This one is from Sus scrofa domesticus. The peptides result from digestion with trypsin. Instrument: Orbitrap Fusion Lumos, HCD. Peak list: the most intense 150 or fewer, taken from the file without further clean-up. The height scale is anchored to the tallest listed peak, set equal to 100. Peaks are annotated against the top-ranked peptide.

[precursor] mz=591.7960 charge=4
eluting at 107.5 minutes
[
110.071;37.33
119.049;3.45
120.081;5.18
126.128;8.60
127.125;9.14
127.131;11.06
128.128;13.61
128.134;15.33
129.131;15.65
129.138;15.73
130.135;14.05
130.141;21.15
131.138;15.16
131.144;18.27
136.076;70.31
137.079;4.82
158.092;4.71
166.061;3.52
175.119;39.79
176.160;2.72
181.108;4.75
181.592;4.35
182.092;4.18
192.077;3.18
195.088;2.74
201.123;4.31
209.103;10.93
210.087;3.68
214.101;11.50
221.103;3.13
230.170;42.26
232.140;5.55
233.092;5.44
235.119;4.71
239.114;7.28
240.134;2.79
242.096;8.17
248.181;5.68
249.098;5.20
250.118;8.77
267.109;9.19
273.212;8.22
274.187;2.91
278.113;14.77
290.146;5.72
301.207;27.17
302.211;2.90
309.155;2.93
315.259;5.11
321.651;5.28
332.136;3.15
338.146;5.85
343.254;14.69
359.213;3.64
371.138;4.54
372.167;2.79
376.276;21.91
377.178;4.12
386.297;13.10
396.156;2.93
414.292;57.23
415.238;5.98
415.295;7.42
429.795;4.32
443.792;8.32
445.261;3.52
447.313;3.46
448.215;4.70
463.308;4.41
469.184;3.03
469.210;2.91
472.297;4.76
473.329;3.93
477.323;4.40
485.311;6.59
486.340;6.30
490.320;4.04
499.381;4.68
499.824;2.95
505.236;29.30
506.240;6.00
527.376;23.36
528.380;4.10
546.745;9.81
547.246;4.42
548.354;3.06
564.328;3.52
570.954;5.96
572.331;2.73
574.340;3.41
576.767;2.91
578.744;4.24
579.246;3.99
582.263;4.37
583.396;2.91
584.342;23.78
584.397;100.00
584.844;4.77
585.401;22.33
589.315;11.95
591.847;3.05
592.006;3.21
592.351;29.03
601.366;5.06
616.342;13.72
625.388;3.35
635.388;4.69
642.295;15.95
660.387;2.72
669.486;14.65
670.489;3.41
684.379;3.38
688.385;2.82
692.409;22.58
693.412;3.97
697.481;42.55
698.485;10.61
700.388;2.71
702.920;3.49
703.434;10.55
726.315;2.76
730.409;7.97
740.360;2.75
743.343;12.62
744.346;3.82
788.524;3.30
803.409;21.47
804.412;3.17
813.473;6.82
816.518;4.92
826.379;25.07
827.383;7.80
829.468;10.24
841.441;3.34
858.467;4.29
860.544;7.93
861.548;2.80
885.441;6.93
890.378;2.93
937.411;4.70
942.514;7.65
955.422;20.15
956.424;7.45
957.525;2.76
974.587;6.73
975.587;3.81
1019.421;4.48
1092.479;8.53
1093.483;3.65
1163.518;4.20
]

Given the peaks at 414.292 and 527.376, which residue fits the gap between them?
Delta = 113.084; match: leucine or isoleucine (L/I) (residue mass 113.084).

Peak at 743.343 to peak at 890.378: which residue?
Delta = 147.035; match: methionine (M) with oxidation (residue mass 147.035).

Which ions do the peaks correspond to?
110.07: immonium H; 126.13: reporter ion; 127.13: reporter ion; 127.13: reporter ion; 128.13: reporter ion; 128.13: reporter ion; 129.13: reporter ion; 129.14: reporter ion; 130.14: reporter ion; 130.14: reporter ion; 131.14: reporter ion; 131.14: reporter ion; 136.08: immonium Y; 137.08: immonium Y 13C; 158.09: y1-NH3+; 175.12: y1+; 181.11: internal AH-CO; 195.09: internal HG; 209.10: internal AH; 221.10: internal TH-H2O; 230.17: intact tag; 239.11: internal TH; 249.10: internal HE-H2O; 250.12: internal YN-CO; 267.11: internal HE; 273.21: a1+; 278.11: internal YN; 290.15: y2+; 301.21: b1+; 302.21: b1+ 13C; 321.65: y6++; 338.15: internal AHE; 372.17: internal YAH; 377.18: y3+; 386.30: a2+; 414.29: b2+; 415.30: b2+ 13C; 448.22: y4+; 499.38: a3+; 505.24: y5+; 506.24: y5+ 13C; 527.38: b3+; 528.38: b3+ 13C; 546.75: y10-CH4SO++; 547.25: y10-CH4SO++ 13C; 578.74: y10++; 579.25: y10++ 13C; 584.40: b4+; 585.40: b4+ 13C; 642.30: y6+; 669.49: a5+; 670.49: a5+ 13C; 697.48: b5+; 698.49: b5+ 13C; 726.32: y7-NH3+; 743.34: y7+; 744.35: y7+ 13C; 826.38: y8-CH4SO+; 827.38: y8-CH4SO+ 13C; 860.54: b6+; 861.55: b6+ 13C; 890.38: y8+; 955.42: y9-CH4SO+; 956.42: y9-CH4SO+ 13C; 974.59: b7+; 975.59: b7+ 13C; 1019.42: y9+; 1092.48: y10-CH4SO+; 1093.48: y10-CH4SO+ 13C; 1163.52: y11-CH4SO+

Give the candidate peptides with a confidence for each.
[+229.1629]-AIIGLYNYAHEM[+15.9949]THGASDR (confident)

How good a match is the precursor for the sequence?
That is an error of +0.7 ppm, since the calculated m/z is 591.7956.